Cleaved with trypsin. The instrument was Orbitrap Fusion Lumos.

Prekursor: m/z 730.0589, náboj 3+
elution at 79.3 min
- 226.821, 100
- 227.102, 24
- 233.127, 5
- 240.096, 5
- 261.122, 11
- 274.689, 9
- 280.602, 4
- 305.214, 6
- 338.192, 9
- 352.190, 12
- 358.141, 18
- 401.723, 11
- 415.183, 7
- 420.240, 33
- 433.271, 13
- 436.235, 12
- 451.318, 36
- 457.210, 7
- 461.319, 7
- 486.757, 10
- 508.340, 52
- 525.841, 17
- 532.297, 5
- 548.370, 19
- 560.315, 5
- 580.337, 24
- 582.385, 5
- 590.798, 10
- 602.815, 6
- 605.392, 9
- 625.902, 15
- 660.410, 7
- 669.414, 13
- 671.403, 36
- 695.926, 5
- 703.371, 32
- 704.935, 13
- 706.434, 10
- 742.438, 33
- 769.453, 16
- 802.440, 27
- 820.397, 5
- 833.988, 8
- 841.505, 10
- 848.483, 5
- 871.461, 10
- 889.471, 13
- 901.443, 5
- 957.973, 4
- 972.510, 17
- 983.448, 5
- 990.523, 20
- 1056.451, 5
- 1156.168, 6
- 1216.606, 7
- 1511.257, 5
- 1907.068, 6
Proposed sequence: (+304.21)-DPWVSTPEMVAYGK(+304.21) (confident)
PTMs: a TMTpro tag on the N-terminus and a TMTpro tag on K14; Molecular formula: C88[13C]14H156N18[15N]4O28S; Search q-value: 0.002; Protein match: Cytochrome c domain-containing protein (Bd0284, Q6MR17); Residues: 65-78; Taxon: Bdellovibrio bacteriovorus; Termini: one end was not made by the enzyme
Fragment matches: 508.34 y2 | 671.40 y3 | 451.32 y1 | 420.24 b1 | 742.44 y4 | 703.37 b3 | 802.44 b4 | 990.52 b6 | 358.14 int PEM | 972.51 b6-H2O | 889.47 b5 | 871.46 b5-H2O | 841.51 y5 | 1216.61 b8 | 457.21 int PEMV | 415.18 int STPE | 305.21 intact tag